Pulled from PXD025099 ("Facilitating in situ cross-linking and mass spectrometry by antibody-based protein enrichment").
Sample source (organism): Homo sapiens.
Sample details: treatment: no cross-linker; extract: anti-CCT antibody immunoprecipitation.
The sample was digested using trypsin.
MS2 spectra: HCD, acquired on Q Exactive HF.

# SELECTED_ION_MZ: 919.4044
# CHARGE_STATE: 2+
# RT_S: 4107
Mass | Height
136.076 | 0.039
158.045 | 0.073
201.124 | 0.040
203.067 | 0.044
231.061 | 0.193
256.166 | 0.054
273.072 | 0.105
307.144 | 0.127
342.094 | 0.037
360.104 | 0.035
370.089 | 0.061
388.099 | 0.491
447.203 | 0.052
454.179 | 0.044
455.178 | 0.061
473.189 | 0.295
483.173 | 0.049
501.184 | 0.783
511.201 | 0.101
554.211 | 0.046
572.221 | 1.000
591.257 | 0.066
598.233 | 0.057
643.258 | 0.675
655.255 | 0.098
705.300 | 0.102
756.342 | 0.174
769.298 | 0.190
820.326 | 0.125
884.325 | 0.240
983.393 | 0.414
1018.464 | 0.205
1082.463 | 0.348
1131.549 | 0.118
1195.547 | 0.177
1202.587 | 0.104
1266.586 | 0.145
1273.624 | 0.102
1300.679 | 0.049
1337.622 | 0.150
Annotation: 158.045 -> b1 | 203.067 -> int DD-CO | 231.061 -> int DD | 256.166 -> int IAA | 273.072 -> b2 | 307.144 -> y2 | 360.104 -> a3 | 370.089 -> b3-H2O | 388.099 -> b3 | 447.203 -> y4-CH4SO | 454.179 -> y3 | 473.189 -> a4 | 483.173 -> b4-H2O | 501.184 -> b4 | 511.201 -> y4 | 554.211 -> b5-H2O | 572.221 -> b5 | 591.257 -> y6-CH4SO | 598.233 -> y5 | 643.258 -> b6 | 655.255 -> y6 | 705.300 -> y7-CH4SO | 756.342 -> b7 | 769.298 -> y7 | 820.326 -> y8-CH4SO | 884.325 -> y8 | 983.393 -> y9 | 1018.464 -> y10-CH4SO | 1082.463 -> y10 | 1131.549 -> y11-CH4SO | 1195.547 -> y11 | 1202.587 -> y12-CH4SO | 1266.586 -> y12 | 1273.624 -> y13-CH4SO | 1337.622 -> y13
Potential peptides:
  [+42.0106]-DDDIAALVVDNGSGM[+15.9949]C[+57.0215]K: secure, 99%
PTMs: acetylation on the N-terminus, oxidation on M15 and carbamidomethylation on C16 | Elemental formula: C73H120N20O31S2 | Calculated mass: 1836.7870 Da | Explained intensity: 97% | Cleavages seen: 15 of 16 | Protein match: Actin, cytoplasmic 1 (ACTB, P60709) | Organism: Homo sapiens | Residues whose order the peaks leave open: C16-K17